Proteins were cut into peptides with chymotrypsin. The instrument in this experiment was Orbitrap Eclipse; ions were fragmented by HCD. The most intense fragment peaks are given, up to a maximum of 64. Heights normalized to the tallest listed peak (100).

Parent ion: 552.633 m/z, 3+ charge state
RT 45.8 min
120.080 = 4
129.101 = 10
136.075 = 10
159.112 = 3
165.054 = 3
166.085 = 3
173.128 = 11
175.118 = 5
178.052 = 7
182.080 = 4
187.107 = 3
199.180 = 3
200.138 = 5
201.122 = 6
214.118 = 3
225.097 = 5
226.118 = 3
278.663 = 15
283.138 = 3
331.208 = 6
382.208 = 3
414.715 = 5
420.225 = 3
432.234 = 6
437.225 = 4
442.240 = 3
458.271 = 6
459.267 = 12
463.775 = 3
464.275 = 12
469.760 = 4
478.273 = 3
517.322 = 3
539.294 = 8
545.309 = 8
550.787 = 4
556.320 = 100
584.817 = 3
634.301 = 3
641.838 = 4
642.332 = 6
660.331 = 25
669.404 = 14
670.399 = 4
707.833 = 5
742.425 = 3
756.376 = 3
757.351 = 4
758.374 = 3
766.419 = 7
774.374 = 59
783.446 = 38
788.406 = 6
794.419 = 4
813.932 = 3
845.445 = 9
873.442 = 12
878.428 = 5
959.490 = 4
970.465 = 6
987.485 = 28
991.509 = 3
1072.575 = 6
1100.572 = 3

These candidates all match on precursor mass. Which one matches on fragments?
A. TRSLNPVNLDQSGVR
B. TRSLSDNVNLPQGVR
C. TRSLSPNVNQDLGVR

The answer is B. Counting the matched b and y ions gives 3 for A, 16 for B and 4 for C.

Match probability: 99%
Fragment matches: [(556.320, "y5"), (774.374, "b7"), (783.446, "y7"), (987.485, "b9"), (660.331, "b6"), (278.663, "y5^2"), (669.404, "y6"), (459.267, "y4"), (873.442, "b8"), (173.128, "internal SL-CO"), (845.445, "a8"), (545.309, "b5"), (539.294, "y5-NH3"), (766.419, "y7-NH3"), (331.208, "y3"), (458.271, "b4"), (1072.575, "a10"), (201.122, "internal SL"), (970.465, "b9-NH3"), (175.118, "y1"), (550.787, "b10^2"), (437.225, "b8^2"), (959.490, "a9"), (757.351, "b7-NH3"), (226.118, "internal PQ"), (1100.572, "b10"), (214.118, "internal NV"), (442.240, "y4-NH3"), (283.138, "internal PQG"), (382.208, "internal PQGV")]